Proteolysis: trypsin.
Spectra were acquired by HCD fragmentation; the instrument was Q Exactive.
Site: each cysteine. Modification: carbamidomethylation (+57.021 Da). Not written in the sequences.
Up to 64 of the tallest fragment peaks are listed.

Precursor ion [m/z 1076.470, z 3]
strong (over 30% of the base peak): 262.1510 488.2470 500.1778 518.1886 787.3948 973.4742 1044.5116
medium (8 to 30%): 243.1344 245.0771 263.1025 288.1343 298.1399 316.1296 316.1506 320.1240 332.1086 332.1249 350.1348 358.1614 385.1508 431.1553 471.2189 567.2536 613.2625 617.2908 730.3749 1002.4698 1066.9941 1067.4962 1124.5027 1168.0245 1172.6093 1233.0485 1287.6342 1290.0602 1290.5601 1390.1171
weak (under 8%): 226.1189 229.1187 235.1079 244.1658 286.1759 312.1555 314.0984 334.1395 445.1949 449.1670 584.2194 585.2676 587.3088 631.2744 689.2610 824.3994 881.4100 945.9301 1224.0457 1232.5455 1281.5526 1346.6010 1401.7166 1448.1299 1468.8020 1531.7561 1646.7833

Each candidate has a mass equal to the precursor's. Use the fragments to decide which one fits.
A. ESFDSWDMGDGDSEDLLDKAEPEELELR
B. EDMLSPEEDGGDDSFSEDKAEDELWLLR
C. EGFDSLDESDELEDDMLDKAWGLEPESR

Candidate C, EGFDSLDESDELEDDMLDKAWGLEPESR. Number of matched b and y ions: 0 for A, 1 for B and 23 for C.

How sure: very strong
Ion assignments: 488.25 [y4+], 787.39 [y7+], 973.47 [y8+], 262.15 [y2+], 518.19 [b5-H2O+], 1044.51 [y9+], 1290.56 [y22++ iso1], 617.29 [y5+], 245.08 [DE internal], 316.13 [b3-H2O+], 431.16 [b4-H2O+], 1172.61 [y10+], 1168.02 [y20++], 263.10 [FD internal], 332.12 [FDS-H2O internal], 730.37 [y6+], 1287.63 [y11+], 332.11 [DES internal], 1233.05 [y21++ iso1], 1067.50 [y18++ iso1], 1290.06 [y22++], 350.13 [FDS internal], 471.22 [y4-NH3+], 298.14 [DSL-H2O internal], 316.15 [DSL internal], 1390.12 [y24++], 1002.47 [y17++], 243.13 [EL internal], 320.12 [GFD internal], 358.16 [LDE internal], 1124.50 [y19++], 1066.99 [y18++], 1346.60 [y23++], 1531.76 [y13+], 1232.55 [y21++], 945.93 [y16++], 314.10 [DES-H2O internal], 449.17 [b4+], 229.12 [LD internal], 881.41 [y15++], 1646.78 [y14+], 445.19 [SLDE internal], 235.11 [FD-CO internal], 1281.55 [y22-NH3++], 334.14 [b3+], 631.27 [b6-H2O+]